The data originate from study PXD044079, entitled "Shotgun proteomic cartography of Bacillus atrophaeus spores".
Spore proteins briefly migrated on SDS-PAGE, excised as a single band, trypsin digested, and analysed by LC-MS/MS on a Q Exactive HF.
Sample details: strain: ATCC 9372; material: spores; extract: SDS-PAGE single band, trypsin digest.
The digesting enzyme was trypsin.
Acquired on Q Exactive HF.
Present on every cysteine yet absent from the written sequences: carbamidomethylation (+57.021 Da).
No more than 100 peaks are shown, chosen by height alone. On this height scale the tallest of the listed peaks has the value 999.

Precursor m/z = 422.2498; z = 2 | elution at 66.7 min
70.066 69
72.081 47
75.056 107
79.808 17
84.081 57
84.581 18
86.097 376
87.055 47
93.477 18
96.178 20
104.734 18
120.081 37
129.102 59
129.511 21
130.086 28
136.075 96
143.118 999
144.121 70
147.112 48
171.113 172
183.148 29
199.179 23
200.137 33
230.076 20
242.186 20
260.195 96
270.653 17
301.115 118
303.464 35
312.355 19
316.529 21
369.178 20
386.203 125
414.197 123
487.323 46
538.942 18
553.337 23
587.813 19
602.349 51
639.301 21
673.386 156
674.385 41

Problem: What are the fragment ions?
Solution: {"143.12": "a2", "86.10": "imm. L/I", "171.11": "b2", "673.39": "y6", "414.20": "internal IADN", "301.12": "internal ADN", "260.20": "y2", "144.12": "a2 isotope", "129.10": "y1-H2O", "84.08": "imm. K-NH3", "602.35": "y5", "147.11": "y1", "87.06": "imm. N", "487.32": "y4", "674.39": "y6 isotope", "130.09": "y1-NH3", "230.08": "internal DN", "242.19": "y2-H2O"}

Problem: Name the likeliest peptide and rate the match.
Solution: GIADNIIK (99%)